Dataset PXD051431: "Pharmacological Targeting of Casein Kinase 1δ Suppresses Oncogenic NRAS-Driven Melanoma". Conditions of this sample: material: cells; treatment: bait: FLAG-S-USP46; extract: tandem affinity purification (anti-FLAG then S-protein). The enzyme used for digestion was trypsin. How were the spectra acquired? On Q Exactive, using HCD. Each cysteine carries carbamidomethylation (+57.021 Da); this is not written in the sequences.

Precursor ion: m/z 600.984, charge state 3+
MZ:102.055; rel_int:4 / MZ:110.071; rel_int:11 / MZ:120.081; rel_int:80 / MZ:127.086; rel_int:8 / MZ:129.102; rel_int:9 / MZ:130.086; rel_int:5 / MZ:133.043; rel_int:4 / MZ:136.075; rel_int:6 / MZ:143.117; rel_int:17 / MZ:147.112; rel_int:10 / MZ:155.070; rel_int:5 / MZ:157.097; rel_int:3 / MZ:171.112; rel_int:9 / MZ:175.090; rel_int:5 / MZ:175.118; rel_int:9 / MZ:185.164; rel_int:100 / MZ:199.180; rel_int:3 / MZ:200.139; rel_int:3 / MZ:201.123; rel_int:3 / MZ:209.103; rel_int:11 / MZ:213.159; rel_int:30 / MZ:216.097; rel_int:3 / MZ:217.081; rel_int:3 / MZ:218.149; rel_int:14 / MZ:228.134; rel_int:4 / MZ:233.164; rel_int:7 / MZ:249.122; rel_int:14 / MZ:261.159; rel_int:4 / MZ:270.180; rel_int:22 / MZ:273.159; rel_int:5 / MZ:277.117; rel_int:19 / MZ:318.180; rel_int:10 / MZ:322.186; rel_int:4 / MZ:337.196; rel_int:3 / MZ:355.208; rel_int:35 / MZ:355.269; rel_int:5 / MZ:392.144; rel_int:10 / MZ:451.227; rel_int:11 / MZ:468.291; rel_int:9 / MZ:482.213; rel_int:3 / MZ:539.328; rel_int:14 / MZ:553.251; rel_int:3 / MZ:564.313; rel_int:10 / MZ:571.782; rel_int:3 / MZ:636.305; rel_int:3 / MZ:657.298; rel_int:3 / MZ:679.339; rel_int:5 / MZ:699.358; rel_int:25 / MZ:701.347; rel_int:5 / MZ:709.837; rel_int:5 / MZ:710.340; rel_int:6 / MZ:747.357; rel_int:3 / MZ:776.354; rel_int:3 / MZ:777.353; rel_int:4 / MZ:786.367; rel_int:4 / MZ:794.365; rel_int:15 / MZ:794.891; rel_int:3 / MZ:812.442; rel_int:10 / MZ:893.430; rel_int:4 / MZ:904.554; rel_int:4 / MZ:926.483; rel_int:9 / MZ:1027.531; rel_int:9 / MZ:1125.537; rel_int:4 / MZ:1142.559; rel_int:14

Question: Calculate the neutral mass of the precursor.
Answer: The value is 1799.930 Da, the product of (m/z − 1.00728) and 3.

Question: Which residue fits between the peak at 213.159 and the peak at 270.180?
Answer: Gap 57.021: glycine (G), residue mass 57.021.

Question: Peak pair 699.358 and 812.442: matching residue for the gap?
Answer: The gap is 113.084, which matches leucine or isoleucine (L/I), residue mass 113.084.

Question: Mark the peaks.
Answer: y1+ at 147.112; y2+ at 218.149; y3+ at 355.208; y4+ at 468.291; y5+ at 539.328; y6+ at 699.358; y7+ at 812.442; y8+ at 926.483; y9+ at 1027.531; y10+ at 1142.559; y10++ at 571.782; y11++ at 636.305; y12++ at 709.837; y14++ at 794.891; b2+ at 213.159; b3+ at 270.180; y1-H2O+ at 129.102; y1-NH3+ at 130.086; y2-H2O+ at 200.139; y2-NH3+ at 201.123; y3-H2O+ at 337.196; y10-NH3+ at 1125.537; a2+ at 185.164; int(GL-CO) at 143.117; int(VG) at 157.097; int(GL) at 171.112; int(HA) at 209.103; int(TN) at 216.097; int(DT) at 217.081; int(NL) at 228.134; int(LF-CO) at 233.164; int(FE-CO) at 249.122; int(LF) at 261.159; int(FE) at 277.117; int(GLF) at 318.180; int(AIH) at 322.186; int(FED) at 392.144; int(CAIH) at 482.213; imm(E) at 102.055; imm(H) at 110.071; imm(F) at 120.081; imm(C(cam)) at 133.043; y12++ isotope at 710.340

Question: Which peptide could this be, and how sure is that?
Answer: LVGLFEDTNLCAIHAK (99%)

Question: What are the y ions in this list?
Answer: y1, y2, y3, y4, y5, y6, y7, y8, y9, y10, y11, y12 and y14.